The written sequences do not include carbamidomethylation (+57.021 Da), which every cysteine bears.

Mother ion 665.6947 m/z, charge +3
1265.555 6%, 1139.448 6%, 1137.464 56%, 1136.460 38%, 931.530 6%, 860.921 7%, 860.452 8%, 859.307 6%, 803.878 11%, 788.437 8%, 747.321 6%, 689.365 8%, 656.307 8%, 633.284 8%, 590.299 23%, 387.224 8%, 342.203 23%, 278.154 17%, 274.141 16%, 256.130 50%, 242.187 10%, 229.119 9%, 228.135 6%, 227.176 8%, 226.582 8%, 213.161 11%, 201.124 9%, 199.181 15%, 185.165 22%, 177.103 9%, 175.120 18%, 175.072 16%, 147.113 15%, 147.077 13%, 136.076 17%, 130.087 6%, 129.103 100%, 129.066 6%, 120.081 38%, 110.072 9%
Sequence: KALGYEIVGFEVVPCSVK, fairly high, 90%
Precursor mass error: +3.8 ppm; Intensity explained: 33%; Measured neutral mass: 1994.062 Da
Peaks accounted for: 120.081 is imm F | 129.103 is y1-H2O | 130.087 is y1-NH3 | 136.076 is imm Y | 147.113 is y1 | 590.299 is y5 | 689.365 is y6 | 788.437 is y7 | 931.530 is b9

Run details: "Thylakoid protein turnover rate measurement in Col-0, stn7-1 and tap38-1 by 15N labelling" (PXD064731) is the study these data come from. Taxonomy: Arabidopsis thaliana. Conditions of this sample: strain: Col-0; genotype: wild type; treatment: 15N metabolic labelling. The enzyme used for digestion was trypsin. The fragmentation method was HCD, and the measurements were made on Orbitrap Exploris 240.